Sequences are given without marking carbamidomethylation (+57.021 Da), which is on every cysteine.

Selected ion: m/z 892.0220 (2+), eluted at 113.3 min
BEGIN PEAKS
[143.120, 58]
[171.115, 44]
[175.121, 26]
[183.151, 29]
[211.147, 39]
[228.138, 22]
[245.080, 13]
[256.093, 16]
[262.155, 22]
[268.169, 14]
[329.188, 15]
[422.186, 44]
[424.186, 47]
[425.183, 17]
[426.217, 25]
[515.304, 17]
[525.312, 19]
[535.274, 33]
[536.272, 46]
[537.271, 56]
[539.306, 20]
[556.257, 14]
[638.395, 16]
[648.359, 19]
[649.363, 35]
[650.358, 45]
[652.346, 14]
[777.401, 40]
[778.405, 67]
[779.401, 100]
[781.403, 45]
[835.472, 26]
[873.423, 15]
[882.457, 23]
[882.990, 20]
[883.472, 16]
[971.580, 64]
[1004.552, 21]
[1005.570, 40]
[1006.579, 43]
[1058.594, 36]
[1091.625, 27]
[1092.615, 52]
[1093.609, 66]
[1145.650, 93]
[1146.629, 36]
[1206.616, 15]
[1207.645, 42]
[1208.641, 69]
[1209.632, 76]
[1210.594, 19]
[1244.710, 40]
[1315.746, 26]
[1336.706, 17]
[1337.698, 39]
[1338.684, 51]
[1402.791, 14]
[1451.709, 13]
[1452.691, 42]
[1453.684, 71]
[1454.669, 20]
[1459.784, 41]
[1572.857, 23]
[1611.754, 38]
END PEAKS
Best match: LPLGSAVSSPVLFSPVGR, 0.99
Elemental formula: C82H135N21O23
Monoisotopic mass: 1782.0040 Da
Explained intensity: 25%
Cleavages seen: 11 of 17
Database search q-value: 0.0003
Organism: Homo sapiens
Precursor neutral mass: 1782.029 Da
Termini: one end was not made by the enzyme
Order taken from the database: P10-F13, S14-G17
Peak labels:
ion	m/z
y1	175.121
a2	183.151
b2	211.147
internal PLG	268.169
internal LGSA	329.188
y5	515.304
b7	638.395
y13-H2O^2	649.363
y17^2	835.472
parent-H2O^2	882.990
y9	971.580
y10	1058.594
y11	1145.650
y12	1244.710
y13	1315.746
y14	1402.791
y15	1459.784
y16	1572.857

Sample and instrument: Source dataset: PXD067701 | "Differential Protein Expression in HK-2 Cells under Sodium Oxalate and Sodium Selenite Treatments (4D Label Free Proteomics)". The sample material stems from Homo sapiens. Human proximal tubular HK-2 cells were exposed to sodium oxalate (with sodium selenite also studied) to investigate oxalate-induced injury and ferroptosis by label-free proteomics. These runs hold untreated HK-2 cells and sodium oxalate-treated cells, three replicates each. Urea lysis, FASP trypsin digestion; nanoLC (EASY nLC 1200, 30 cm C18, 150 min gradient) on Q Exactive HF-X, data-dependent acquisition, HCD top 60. The sample: strain: HK-2; material: cells; treatment: sodium oxalate. Enzyme: trypsin. The experiment used HCD for fragmentation.